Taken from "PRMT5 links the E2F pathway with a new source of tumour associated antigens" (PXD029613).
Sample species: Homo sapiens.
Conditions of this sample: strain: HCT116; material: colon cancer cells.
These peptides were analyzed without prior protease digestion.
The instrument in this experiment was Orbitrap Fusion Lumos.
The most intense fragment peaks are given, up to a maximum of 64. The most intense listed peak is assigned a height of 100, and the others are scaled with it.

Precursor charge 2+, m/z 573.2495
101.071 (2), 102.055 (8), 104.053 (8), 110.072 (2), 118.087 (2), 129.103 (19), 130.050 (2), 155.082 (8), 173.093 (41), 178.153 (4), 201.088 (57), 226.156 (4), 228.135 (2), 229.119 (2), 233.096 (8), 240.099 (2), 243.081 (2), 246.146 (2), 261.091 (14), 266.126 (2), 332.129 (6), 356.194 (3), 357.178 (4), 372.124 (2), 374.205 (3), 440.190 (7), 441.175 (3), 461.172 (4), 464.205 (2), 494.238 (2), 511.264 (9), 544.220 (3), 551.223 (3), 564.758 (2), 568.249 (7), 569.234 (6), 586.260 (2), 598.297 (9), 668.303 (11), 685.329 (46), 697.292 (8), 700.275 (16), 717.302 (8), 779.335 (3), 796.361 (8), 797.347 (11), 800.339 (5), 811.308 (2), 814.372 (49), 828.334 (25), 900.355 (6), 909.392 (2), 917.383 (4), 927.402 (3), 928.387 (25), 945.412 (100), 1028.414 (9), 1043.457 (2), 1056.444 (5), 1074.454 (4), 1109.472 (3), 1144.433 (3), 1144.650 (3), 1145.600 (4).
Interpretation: AEMESSHQQV [0.99]
Monoisotopic mass: 1144.4819 Da; Intensity explained: 76%; Bond coverage: 9 of 9; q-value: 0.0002; Protein's organism: Homo sapiens; Measured neutral mass: 1144.484 Da; Order not shown by the fragments: none
Interpreted peaks:
101.071 (2) <imm Q>, 102.055 (8) <imm E>, 104.053 (8) <imm M>, 110.072 (2) <imm H>, 118.087 (2) <y1>, 129.103 (19) <?>, 130.050 (2) <?>, 155.082 (8) <?>, 173.093 (41) <a2>, 178.153 (4) <?>, 201.088 (57) <b2>, 226.156 (4) <?>, 228.135 (2) <y2-H2O>, 229.119 (2) <y2-NH3>, 233.096 (8) <internal-EM-CO>, 240.099 (2) <?>, 243.081 (2) <internal-EM-H2O>, 246.146 (2) <y2>, 261.091 (14) <internal-EM>, 266.126 (2) <internal-HQ>, 332.129 (6) <b3>, 356.194 (3) <y3-H2O>, 357.178 (4) <y3-NH3>, 372.124 (2) <?>, 374.205 (3) <y3>, 440.190 (7) <internal-SSHQ>, 441.175 (3) <internal-ESSH>, 461.172 (4) <b4>, 464.205 (2) <y8-H2O(2+)>, 494.238 (2) <y4-NH3>, 511.264 (9) <y4>, 544.220 (3) <?>, 551.223 (3) <?>, 564.758 (2) <?>, 568.249 (7) <?>, 569.234 (6) <?>, 586.260 (2) <?>, 598.297 (9) <y5>, 668.303 (11) <y6-NH3>, 685.329 (46) <y6>, 697.292 (8) <?>, 700.275 (16) <?>, 717.302 (8) <?>, 779.335 (3) <?>, 796.361 (8) <y7-H2O>, 797.347 (11) <y7-NH3>, 800.339 (5) <?>, 811.308 (2) <?>, 814.372 (49) <y7>, 828.334 (25) <?>, 900.355 (6) <b8>, 909.392 (2) <?>, 917.383 (4) <?>, 927.402 (3) <y8-H2O>, 928.387 (25) <y8-NH3>, 945.412 (100) <y8>, 1028.414 (9) <b9>, 1043.457 (2) <?>, 1056.444 (5) <y9-H2O>, 1074.454 (4) <y9>, 1109.472 (3) <?>, 1144.433 (3) <?>, 1144.650 (3) <?>, 1145.600 (4) <?>.